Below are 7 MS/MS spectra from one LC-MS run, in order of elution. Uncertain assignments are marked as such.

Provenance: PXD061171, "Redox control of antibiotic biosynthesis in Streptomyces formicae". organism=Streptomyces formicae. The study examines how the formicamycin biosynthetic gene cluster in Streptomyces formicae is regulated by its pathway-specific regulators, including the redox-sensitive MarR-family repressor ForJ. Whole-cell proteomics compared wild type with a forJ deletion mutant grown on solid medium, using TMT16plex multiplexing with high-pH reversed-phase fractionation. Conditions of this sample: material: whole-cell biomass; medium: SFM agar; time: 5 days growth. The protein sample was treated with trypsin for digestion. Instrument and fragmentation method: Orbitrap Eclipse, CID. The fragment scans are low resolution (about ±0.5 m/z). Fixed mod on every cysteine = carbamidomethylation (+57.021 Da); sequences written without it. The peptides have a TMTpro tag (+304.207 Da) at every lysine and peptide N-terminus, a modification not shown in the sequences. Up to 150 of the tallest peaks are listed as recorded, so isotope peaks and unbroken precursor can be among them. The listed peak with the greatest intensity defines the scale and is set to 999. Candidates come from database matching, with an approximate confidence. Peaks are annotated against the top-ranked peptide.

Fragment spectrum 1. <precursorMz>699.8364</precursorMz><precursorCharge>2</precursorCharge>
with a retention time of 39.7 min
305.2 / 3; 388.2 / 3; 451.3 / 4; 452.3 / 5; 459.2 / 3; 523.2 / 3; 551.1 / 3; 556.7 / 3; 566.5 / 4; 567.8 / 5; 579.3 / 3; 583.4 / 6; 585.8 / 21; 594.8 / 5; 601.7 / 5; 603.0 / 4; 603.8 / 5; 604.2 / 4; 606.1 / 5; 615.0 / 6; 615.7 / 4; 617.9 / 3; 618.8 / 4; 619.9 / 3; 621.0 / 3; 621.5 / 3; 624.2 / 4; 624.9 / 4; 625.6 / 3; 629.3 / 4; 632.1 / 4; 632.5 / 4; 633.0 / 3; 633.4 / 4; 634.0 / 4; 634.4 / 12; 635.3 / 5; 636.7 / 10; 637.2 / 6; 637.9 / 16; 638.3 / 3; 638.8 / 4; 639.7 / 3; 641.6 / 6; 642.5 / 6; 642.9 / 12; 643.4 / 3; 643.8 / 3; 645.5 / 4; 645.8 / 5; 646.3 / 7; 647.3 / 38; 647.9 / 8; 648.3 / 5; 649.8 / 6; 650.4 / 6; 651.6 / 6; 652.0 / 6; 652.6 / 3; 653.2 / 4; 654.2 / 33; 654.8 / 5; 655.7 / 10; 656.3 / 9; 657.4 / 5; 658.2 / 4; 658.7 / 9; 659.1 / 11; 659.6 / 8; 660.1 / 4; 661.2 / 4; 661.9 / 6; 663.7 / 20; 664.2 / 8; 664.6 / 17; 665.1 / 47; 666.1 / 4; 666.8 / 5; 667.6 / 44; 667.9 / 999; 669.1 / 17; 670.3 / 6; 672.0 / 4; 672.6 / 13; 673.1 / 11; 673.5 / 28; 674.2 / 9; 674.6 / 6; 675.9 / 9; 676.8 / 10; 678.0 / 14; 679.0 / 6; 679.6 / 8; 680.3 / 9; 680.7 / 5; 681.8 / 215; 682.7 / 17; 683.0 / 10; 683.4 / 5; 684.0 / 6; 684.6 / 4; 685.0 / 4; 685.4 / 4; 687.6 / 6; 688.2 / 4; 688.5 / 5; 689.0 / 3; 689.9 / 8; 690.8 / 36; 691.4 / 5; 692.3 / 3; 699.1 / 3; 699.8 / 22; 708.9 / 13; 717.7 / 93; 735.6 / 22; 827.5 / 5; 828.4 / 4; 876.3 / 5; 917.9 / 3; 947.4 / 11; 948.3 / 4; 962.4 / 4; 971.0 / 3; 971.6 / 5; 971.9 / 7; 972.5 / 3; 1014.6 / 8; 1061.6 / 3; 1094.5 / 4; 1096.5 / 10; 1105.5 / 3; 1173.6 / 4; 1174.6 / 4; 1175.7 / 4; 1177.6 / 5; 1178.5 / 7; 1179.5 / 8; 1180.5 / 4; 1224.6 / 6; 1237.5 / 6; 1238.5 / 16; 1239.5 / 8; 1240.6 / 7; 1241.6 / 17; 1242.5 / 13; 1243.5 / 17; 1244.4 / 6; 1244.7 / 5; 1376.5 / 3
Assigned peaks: 667.6 (b4) | 690.8 (prec-18(2+))
Best candidate: M(+15.99)AGSSYGSYR (confidence 60%)
Precursor neutral mass: 1397.658 Da

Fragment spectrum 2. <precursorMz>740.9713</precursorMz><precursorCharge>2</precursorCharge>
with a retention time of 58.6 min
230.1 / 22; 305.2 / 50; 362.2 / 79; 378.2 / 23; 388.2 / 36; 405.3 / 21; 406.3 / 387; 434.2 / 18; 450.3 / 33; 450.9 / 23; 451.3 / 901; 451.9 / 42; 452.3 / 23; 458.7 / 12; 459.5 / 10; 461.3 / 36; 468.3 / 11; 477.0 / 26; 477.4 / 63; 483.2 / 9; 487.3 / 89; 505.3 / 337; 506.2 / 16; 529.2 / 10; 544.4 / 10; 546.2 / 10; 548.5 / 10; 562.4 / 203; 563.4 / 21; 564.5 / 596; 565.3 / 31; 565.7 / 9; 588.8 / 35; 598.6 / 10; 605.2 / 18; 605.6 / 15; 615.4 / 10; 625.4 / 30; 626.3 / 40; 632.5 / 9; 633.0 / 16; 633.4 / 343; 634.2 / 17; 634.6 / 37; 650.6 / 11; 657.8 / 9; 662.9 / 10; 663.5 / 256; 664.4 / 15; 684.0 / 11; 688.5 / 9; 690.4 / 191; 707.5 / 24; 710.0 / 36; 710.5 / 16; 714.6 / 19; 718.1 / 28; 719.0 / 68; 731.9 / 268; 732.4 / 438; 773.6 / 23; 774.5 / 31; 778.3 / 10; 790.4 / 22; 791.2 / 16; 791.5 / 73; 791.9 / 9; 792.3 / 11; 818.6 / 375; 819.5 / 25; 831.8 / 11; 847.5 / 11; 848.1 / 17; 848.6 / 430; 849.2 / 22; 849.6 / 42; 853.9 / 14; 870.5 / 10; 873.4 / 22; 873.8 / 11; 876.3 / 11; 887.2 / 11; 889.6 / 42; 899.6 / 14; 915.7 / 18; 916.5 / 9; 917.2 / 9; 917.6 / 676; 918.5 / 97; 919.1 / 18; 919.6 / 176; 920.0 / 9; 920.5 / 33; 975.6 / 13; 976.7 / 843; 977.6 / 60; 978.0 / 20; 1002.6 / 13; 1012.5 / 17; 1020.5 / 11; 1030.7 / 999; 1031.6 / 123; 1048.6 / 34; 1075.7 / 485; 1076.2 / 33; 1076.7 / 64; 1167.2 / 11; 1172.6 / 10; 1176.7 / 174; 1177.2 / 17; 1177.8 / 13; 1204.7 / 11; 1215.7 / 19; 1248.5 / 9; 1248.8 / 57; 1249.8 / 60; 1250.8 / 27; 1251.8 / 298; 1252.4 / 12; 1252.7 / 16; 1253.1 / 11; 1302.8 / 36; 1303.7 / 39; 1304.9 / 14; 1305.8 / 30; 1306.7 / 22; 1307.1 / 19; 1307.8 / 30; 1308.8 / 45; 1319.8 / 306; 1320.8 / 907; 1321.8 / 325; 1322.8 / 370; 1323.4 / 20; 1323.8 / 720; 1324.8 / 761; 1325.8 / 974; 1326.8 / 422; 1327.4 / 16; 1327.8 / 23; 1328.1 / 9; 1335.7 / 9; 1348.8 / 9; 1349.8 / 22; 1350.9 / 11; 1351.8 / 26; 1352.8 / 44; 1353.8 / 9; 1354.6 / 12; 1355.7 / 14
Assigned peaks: 451.3 (y1 +K) | 564.5 (y2 +I) | 663.5 (y3 +V) | 791.5 (y4 +Q) | 848.6 (y5 +G) | 919.6 (y6 +A) | 976.7 (y7 +G) | 1075.7 (y8 +V) | 406.3 (b1 +T) | 505.3 (b2 +V) | 562.4 (b3 +G) | 633.4 (b4 +A) | 690.4 (b5 +G) | 818.6 (b6 +Q) | 917.6 (b7 +V) | 1030.7 (b8 +I) | 773.6 (y4-18) | 774.5 (y4-17) | 487.3 (b2-18) | 378.2 (a1) | 477.4 (a2) | 889.6 (a7) | 732.4 (prec-18(2+)) | 506.2 (b2 13C) | 563.4 (b3 13C) | 565.3 (y2 13C) | 664.4 (y3 13C) | 819.5 (b6 13C) | 918.5 (b7 13C) | 977.6 (y7 13C) | 1031.6 (b8 13C)
Best candidate: TVGAGQVIK (confidence 99%)
Error: +0.7 ppm
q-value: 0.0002
Protein's organism: Streptomyces formicae
Precursor neutral mass: 1479.928 Da

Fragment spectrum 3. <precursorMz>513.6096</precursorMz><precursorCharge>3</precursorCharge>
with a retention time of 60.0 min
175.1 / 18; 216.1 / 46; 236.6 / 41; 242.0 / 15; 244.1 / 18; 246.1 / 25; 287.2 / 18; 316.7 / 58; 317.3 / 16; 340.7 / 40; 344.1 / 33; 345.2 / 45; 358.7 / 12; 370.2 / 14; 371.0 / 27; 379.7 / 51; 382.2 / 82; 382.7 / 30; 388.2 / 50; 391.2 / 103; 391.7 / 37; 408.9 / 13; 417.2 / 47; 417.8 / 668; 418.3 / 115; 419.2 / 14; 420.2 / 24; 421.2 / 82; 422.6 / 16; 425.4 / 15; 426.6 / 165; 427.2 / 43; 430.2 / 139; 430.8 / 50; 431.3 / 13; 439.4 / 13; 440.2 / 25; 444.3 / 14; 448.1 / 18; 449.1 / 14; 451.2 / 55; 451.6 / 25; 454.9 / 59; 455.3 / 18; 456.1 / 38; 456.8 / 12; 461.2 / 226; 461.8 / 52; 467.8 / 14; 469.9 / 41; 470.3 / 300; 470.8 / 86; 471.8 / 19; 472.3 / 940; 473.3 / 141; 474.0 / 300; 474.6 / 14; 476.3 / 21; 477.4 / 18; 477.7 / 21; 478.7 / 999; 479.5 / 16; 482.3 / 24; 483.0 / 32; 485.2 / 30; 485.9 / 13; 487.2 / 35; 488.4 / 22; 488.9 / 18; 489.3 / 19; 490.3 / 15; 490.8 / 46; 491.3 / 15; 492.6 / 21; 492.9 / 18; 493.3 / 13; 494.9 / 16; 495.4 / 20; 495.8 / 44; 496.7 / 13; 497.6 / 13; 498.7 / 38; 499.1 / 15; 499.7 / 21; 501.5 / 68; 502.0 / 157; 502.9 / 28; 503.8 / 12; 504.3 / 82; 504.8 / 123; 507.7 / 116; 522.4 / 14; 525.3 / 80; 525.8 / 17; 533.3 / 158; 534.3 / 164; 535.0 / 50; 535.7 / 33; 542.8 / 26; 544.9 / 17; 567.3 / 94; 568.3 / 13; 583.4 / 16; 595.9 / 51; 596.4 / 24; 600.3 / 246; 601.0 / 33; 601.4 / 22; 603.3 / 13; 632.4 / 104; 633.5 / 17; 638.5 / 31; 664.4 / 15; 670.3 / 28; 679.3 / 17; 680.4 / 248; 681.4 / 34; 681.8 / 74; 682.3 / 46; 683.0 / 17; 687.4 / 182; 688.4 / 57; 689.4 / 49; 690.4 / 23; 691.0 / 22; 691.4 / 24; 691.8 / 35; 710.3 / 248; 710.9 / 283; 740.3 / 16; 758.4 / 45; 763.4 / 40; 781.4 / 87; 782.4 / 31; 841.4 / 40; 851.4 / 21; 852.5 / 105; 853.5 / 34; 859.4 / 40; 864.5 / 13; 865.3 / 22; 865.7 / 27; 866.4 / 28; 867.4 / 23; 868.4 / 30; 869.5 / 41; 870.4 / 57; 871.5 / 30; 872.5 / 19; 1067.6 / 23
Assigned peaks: 246.1 (y2 +AR) | 472.3 (y4 +PE) | 600.3 (y5 +Q) | 687.4 (y6 +S) | 758.4 (y7 +A) | 379.7 (y7(2+)) | 859.4 (y8 +T) | 430.2 (y8(2+)) | 420.2 (b1 +D) | 567.3 (b2 +F) | 680.4 (b3 +I) | 781.4 (b4 +T) | 391.2 (b4(2+)) | 852.5 (b5 +A) | 426.6 (b5(2+)) | 470.3 (b6(2+) +S) | 1067.6 (b7 +Q) | 534.3 (b7(2+)) | 421.2 (y8-18(2+)) | 763.4 (b4-18) | 417.8 (b5-18(2+)) | 461.2 (b6-18(2+)) | 507.7 (prec-18(3+)) | 473.3 (y4 13C) | 568.3 (b2 13C) | 681.4 (b3 13C) | 688.4 (y6 13C) | 782.4 (b4 13C) | 853.5 (b5 13C)
Best candidate: DFITASQPEAR (confidence 99%)
Error: +0.6 ppm
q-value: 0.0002
Protein's organism: Streptomyces formicae
Precursor neutral mass: 1537.807 Da

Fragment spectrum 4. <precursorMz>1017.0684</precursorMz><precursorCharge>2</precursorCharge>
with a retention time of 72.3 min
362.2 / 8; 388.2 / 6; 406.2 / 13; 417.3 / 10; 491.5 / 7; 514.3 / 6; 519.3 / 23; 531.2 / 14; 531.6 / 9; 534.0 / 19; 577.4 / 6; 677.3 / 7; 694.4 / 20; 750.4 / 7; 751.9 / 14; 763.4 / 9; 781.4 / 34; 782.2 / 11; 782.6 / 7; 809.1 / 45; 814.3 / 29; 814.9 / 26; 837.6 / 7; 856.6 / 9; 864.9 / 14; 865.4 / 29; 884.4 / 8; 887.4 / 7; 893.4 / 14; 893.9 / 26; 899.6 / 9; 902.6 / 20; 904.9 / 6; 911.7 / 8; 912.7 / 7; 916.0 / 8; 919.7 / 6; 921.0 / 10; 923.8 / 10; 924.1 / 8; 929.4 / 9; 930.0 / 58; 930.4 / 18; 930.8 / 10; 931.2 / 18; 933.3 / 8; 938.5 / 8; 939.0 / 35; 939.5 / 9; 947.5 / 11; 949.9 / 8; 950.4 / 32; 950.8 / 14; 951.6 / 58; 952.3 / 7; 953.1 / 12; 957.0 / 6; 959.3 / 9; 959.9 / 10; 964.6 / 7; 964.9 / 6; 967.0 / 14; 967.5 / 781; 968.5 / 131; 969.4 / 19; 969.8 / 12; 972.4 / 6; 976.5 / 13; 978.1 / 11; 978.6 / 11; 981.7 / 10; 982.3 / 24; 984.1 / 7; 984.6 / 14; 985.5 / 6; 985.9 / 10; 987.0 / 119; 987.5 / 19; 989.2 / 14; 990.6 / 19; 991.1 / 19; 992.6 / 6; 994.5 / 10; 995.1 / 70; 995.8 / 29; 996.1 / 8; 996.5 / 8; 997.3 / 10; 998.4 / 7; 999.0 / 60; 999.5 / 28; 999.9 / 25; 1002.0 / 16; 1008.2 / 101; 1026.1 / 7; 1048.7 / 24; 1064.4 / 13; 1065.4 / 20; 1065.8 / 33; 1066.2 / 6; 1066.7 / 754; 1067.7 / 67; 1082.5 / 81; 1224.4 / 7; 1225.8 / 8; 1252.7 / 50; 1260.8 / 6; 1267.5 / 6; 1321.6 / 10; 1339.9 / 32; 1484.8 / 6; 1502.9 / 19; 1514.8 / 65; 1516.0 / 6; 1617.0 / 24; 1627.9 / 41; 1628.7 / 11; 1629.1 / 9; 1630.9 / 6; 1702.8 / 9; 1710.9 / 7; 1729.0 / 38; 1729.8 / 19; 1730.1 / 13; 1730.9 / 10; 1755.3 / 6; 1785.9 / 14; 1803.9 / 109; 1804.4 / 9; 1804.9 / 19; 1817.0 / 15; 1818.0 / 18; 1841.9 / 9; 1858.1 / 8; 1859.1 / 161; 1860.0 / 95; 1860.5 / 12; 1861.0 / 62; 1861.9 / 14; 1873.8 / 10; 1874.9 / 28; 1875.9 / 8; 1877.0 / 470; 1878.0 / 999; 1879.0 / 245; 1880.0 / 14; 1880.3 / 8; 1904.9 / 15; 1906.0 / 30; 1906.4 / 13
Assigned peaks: 694.4 (y5) | 781.4 (y6 +S) | 967.5 (y7 +W) | 1082.5 (y8 +D) | 1514.8 (y9 +K) | 1627.9 (y10 +I) | 519.3 (b2 +TI) | 951.6 (b3 +K) | 1066.7 (b4 +D) | 1252.7 (b5 +W) | 1339.9 (b6 +S) | 1617.0 (b8 +YN) | 809.1 (b8(2+)) | 1859.1 (b10 +LE) | 950.4 (y7-17) | 1048.7 (b4-18) | 1008.2 (prec-18(2+)) | 968.5 (y7 13C) | 1067.7 (b4 13C) | 1516.0 (y9 13C) | 1860.0 (b10 13C)
Best candidate: TIKDWSYNLER (confidence 99%)
Error: -0.8 ppm
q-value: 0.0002
Protein's organism: Streptomyces formicae
Precursor neutral mass: 2032.122 Da

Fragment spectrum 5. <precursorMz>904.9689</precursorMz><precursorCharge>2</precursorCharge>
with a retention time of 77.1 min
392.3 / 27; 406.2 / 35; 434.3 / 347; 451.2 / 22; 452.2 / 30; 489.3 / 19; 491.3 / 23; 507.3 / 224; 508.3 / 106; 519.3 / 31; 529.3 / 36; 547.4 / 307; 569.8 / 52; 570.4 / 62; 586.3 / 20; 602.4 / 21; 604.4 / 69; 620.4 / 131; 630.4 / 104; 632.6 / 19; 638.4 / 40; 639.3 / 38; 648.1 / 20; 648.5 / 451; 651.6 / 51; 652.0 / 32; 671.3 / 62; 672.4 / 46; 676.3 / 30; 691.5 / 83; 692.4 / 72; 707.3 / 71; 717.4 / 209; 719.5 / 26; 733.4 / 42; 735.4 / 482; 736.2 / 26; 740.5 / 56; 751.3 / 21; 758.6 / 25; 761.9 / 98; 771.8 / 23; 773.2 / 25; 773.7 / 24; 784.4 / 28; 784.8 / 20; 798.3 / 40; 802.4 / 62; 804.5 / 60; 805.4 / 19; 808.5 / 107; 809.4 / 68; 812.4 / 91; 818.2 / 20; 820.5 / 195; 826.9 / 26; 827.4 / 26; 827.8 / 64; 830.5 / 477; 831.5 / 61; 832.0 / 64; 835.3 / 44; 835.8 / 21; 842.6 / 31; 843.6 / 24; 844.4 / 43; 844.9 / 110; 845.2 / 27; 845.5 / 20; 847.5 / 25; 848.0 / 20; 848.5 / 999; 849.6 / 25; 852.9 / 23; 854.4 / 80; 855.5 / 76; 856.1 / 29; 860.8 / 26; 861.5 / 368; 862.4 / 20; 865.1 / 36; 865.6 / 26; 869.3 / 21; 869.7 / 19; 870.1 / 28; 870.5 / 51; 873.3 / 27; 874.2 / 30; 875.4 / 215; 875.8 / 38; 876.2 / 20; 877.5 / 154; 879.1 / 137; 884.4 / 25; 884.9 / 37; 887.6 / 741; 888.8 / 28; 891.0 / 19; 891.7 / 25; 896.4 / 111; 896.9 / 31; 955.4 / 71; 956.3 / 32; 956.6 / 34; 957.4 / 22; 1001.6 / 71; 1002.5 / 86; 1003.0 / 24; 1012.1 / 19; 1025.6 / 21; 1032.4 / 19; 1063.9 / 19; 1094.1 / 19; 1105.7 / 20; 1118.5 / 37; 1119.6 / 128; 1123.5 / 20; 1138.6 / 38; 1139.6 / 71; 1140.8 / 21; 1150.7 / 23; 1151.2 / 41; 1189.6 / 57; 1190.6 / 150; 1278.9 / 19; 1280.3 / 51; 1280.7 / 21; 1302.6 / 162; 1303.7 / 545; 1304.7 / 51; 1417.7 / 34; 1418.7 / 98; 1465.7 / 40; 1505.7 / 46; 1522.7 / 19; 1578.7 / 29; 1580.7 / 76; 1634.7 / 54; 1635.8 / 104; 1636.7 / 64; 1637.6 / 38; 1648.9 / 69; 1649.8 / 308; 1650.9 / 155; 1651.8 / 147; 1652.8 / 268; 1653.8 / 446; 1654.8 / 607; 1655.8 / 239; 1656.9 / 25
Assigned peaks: 671.3 (y5) | 808.5 (y6 +H) | 955.4 (y7 +F) | 1118.5 (y8 +Y) | 1189.6 (y9 +A) | 1302.6 (y10 +L) | 1417.7 (y11 +D) | 392.3 (b1 +S) | 507.3 (b2 +D) | 620.4 (b3 +L) | 691.5 (b4 +A) | 854.4 (b5 +Y) | 1001.6 (b6 +F) | 1138.6 (b7 +H) | 1634.7 (b11) | 491.3 (y4-17) | 489.3 (b2-18) | 602.4 (b3-18) | 809.4 (y6 13C) | 956.3 (y7 13C)
Best candidate: SDLAYFHYYGLR (confidence 90%)
Error: +0.8 ppm
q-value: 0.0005
Protein's organism: Streptomyces formicae
Precursor neutral mass: 1807.923 Da

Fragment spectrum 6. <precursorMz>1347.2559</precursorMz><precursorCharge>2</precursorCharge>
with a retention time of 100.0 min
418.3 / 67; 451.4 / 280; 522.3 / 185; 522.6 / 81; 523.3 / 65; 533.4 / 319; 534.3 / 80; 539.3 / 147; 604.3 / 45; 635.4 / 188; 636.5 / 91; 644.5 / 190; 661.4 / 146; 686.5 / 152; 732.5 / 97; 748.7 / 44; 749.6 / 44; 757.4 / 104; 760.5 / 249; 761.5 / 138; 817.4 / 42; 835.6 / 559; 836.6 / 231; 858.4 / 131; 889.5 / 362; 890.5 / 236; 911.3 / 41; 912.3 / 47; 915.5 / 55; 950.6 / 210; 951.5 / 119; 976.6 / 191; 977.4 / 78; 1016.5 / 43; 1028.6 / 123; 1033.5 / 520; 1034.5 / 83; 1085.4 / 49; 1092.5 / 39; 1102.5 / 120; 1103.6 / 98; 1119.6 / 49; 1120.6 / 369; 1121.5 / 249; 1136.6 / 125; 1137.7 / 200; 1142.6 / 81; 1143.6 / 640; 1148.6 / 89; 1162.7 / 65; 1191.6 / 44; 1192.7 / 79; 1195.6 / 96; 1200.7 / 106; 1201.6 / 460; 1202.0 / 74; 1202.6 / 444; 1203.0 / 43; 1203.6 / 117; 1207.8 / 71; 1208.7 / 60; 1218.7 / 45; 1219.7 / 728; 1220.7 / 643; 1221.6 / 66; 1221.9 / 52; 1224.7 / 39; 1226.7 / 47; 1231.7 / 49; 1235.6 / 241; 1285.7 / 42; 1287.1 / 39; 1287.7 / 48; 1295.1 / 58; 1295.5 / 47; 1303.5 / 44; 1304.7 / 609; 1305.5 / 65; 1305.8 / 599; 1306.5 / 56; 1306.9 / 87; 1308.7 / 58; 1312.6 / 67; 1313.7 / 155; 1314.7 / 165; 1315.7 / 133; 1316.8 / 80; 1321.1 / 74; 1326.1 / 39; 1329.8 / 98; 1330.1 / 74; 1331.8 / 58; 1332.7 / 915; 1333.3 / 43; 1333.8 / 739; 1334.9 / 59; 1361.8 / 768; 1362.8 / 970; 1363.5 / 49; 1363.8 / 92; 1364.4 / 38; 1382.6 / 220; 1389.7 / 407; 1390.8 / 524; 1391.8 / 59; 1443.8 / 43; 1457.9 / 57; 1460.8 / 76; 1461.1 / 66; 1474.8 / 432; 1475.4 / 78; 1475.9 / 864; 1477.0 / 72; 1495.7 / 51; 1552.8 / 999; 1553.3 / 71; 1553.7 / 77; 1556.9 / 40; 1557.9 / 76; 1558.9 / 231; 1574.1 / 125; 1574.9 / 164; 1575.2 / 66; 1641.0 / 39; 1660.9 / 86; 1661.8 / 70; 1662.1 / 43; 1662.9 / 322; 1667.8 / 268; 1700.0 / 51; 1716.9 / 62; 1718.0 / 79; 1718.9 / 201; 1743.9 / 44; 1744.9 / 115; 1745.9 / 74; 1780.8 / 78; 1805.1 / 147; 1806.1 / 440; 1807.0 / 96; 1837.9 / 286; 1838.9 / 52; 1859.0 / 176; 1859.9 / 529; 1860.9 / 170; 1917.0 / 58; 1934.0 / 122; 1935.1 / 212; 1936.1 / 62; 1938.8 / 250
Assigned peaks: 451.4 (y1 +K) | 522.3 (y2 +A) | 635.4 (y3 +L) | 748.7 (y4 +L) | 835.6 (y5 +S) | 950.6 (y6 +D) | 1136.6 (y7 +W) | 1207.8 (y8 +A) | 1304.7 (y9 +P) | 1361.8 (y10 +G) | 1474.8 (y11 +I) | 1660.9 (y13 +SV) | 1718.0 (y14 +G) | 1805.1 (y15 +S) | 1934.0 (y16 +E) | 418.3 (b1 +L) | 533.4 (b2 +D) | 604.3 (b3 +A) | 661.4 (b4 +G) | 760.5 (b5 +V) | 889.5 (b6 +E) | 976.6 (b7 +S) | 1033.5 (b8 +G) | 1120.6 (b9 +S) | 1219.7 (b10 +V) | 1332.7 (b11 +I) | 1389.7 (b12 +G) | 1557.9 (b14 +PA) | 1743.9 (b15 +W) | 1859.0 (b16 +D) | 1119.6 (y7-17) | 1457.9 (y11-17) | 1556.9 (y12-17) | 1700.0 (y14-18) | 1917.0 (y16-17) | 1102.5 (b9-18) | 1201.6 (b10-18) | 1314.7 (b11-18) | 732.5 (a5) | 1092.5 (a9) | 534.3 (b2 13C) | 636.5 (y3 13C) | 761.5 (b5 13C) | 836.6 (y5 13C) | 890.5 (b6 13C) | 951.5 (y6 13C) | 977.4 (b7 13C) | 1034.5 (b8 13C) | 1103.6 (b9-18 13C) | 1121.5 (b9 13C) | 1208.7 (y8 13C) | 1220.7 (b10 13C) | 1315.7 (b11-18 13C) | 1661.8 (y13 13C)
Best candidate: LDAGVESGSVIGPAWDSLLAK (confidence 99%)
Error: +1.5 ppm
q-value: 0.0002
Precursor neutral mass: 2692.497 Da

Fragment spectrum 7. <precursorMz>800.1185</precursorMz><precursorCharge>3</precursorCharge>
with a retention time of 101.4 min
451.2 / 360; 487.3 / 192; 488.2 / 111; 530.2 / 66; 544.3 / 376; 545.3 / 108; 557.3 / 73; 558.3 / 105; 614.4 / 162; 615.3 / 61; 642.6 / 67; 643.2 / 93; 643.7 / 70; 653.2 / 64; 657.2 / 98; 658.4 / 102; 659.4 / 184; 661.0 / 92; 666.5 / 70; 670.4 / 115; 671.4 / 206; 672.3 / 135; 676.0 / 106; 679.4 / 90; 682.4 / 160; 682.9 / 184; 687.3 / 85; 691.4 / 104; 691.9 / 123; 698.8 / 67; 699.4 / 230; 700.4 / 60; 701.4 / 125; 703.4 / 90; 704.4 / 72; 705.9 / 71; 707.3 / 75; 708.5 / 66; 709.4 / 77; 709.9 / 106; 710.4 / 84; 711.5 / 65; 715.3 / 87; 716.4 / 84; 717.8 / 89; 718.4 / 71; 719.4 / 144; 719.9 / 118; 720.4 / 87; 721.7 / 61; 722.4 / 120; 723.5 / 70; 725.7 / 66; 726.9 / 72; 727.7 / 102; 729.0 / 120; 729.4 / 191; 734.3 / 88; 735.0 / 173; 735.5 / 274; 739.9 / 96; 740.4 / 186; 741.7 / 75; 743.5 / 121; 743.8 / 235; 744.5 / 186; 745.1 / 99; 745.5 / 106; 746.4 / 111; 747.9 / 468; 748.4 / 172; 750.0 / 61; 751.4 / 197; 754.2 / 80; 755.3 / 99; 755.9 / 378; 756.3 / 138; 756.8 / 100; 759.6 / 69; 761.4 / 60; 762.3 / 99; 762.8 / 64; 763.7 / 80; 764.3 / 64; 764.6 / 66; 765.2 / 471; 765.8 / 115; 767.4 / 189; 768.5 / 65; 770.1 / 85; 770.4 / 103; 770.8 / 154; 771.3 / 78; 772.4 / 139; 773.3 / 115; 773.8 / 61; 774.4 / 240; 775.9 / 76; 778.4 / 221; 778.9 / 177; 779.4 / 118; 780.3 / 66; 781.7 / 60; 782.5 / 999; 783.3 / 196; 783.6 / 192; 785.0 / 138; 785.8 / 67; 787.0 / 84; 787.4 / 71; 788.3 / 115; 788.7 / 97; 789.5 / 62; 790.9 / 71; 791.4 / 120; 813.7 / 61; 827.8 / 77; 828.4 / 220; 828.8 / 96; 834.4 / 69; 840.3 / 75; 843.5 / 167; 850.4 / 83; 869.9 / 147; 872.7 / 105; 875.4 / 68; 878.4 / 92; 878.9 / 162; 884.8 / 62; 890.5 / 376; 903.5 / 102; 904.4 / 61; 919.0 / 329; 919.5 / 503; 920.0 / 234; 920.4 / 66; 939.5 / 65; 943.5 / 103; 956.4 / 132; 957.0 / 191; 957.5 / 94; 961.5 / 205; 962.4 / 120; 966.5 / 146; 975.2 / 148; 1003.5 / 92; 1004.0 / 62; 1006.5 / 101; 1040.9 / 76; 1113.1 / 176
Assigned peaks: 487.3 (y4) | 544.3 (y5 +G) | 744.5 (y7 +TV) | 843.5 (y8 +V) | 614.4 (y12(2+)) | 719.4 (y14(2+) +PL) | 961.5 (b7) | 729.0 (b12(2+)) | 919.0 (b16-18(2+)) | 545.3 (y5 13C) | 962.4 (b7 13C)
Best candidate: AAAAGWEPLDGLVVTVGVNVR (confidence 90%)
Error: -0.2 ppm
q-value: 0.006
Protein's organism: Streptomyces formicae
Precursor neutral mass: 2397.334 Da